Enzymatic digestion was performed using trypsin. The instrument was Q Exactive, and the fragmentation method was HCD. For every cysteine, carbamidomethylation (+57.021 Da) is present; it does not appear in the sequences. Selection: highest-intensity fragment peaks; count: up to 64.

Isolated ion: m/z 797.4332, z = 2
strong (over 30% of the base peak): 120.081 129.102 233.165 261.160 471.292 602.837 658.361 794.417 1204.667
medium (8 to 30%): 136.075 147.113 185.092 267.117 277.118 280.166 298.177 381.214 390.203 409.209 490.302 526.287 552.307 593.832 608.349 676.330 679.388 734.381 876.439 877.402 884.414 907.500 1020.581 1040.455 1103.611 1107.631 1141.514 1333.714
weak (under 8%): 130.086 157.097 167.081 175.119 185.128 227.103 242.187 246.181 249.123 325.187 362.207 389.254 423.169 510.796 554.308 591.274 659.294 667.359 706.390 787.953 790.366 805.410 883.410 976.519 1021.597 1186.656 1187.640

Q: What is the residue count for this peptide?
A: The peptide is 14 residues long.

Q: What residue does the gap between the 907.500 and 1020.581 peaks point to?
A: Here the gap is 113.081, a match for leucine or isoleucine (L/I) with its residue mass of 113.084.

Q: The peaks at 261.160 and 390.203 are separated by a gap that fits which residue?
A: The spacing of 129.043 matches glutamate (E), whose residue mass is 129.043.

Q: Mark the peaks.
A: {"imm(F)": 120.081, "y1-18": 129.102, "y1-17": 130.086, "y1": 147.113, "internal PS-28": 157.097, "internal PS-18": 167.081, "internal PS": 185.092, "internal EP": 227.103, "a2": 233.165, "y2-18": 242.187, "internal FE-28": 249.123, "b2": 261.160, "internal FE": 277.118, "internal PSL-18": 280.166, "internal PSL": 298.177, "internal PNL": 325.187, "a3": 362.207, "b3": 390.203, "y4": 471.292, "y9^2": 510.796, "internal PSLLD": 526.287, "y10^2": 554.308, "y11-18^2": 593.832, "y11^2": 602.837, "y5": 608.349, "y12^2": 667.359, "y6": 679.388, "y7": 794.417, "y8": 907.500, "y9": 1020.581, "y11-18": 1186.656, "y11-17": 1187.640, "y11": 1204.667, "y12": 1333.714}

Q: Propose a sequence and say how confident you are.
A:
- IFEPSLLDAHPNLK (very high)